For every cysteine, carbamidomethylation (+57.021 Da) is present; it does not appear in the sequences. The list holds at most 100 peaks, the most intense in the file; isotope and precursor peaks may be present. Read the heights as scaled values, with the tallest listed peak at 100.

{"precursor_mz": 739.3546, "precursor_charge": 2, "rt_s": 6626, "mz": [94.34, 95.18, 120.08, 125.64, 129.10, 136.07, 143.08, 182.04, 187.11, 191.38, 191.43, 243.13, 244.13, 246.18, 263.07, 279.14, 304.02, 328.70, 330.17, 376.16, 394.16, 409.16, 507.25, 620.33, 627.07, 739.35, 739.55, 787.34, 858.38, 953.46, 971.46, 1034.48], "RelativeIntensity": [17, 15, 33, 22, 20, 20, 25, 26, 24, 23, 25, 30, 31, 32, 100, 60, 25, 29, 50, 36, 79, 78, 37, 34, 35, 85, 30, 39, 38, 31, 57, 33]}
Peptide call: AATE[+14.0157]EAAEALIDM[+15.9949]L
Match confidence: doubtful, 30%
Alternatives: AATEEAAE[+14.0157]ALIDM[+15.9949]L (doubtful, 30%); AATEE[+14.0157]AAEALIDM[+15.9949]L (doubtful, 30%)
What each peak is for the first candidate: 143.08 b(2), 244.13 b(3), 263.07 int(DM[+15.9949]), 279.14 y(2), 330.17 y(3)-CH4SO, 376.16 y(3)-H2O, 394.16 y(3), 507.25 y(4), 620.33 y(5), 739.35 precursor++, 787.34 b(8), 858.38 b(9), 953.46 b(10)-H2O, 971.46 b(10)

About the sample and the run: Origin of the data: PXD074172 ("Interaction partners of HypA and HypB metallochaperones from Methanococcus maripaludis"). Material from Methanococcus maripaludis was analysed. Recorded for this sample: material: Strep-Tactin affinity-purified protein complexes. The enzyme used for digestion was trypsin. The mass spectrometer was Orbitrap Fusion Lumos.